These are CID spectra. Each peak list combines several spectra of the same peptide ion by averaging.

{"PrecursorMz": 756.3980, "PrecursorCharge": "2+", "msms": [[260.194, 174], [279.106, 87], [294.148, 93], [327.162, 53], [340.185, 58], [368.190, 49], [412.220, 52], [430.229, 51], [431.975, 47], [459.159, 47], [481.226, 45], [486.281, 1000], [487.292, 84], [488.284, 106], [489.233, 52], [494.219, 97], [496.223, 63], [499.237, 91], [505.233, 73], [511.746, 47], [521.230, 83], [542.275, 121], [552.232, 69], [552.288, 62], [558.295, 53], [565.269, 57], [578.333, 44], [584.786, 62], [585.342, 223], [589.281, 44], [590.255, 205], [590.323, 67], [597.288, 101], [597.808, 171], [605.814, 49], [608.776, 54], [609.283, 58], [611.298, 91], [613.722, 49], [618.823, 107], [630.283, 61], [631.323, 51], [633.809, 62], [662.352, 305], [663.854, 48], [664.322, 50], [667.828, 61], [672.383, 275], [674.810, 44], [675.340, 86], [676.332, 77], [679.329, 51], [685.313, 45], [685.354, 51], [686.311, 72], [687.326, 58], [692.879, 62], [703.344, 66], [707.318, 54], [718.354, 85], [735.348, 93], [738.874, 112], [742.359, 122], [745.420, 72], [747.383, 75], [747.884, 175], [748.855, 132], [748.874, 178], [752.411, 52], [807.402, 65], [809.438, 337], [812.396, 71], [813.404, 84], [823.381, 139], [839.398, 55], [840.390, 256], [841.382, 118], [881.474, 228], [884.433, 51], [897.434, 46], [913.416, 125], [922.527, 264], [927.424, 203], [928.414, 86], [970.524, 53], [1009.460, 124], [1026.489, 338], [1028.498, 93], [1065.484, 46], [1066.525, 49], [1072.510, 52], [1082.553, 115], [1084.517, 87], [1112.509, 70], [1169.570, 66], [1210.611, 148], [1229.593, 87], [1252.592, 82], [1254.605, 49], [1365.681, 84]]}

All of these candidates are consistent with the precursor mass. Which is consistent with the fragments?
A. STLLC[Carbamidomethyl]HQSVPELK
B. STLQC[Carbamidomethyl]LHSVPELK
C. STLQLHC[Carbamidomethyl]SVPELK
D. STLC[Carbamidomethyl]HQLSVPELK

B, which is STLQC[Carbamidomethyl]LHSVPELK.

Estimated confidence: 99%
Fragment matches: 260.194 -> y2, 340.185 -> PEL internal, 412.220 -> b4-H2O, 430.229 -> b4, 486.281 -> y4, 487.292 -> y4 13C, 505.233 -> b9-NH3^2+, 585.342 -> y5, 590.255 -> b5, 597.288 -> y10-NH3^2+, 605.814 -> y10^2+, 662.352 -> y11^2+, 672.383 -> y6, 674.810 -> b12-NH3^2+, 675.340 -> a6, 676.332 -> a6 13C, 685.313 -> b6-H2O, 686.311 -> b6-NH3, 687.326 -> b6-NH3 13C, 703.344 -> b6, 747.383 -> parent-H2O^2+, 747.884 -> parent-NH3^2+, 809.438 -> y7, 812.396 -> a7, 823.381 -> b7-NH3, 840.390 -> b7, 841.382 -> b7 13C, 922.527 -> y8, 927.424 -> b8, 928.414 -> b8 13C, 1009.460 -> b9-NH3, 1026.489 -> b9, 1082.553 -> y9, 1210.611 -> y10, 1252.592 -> b11, 1365.681 -> b12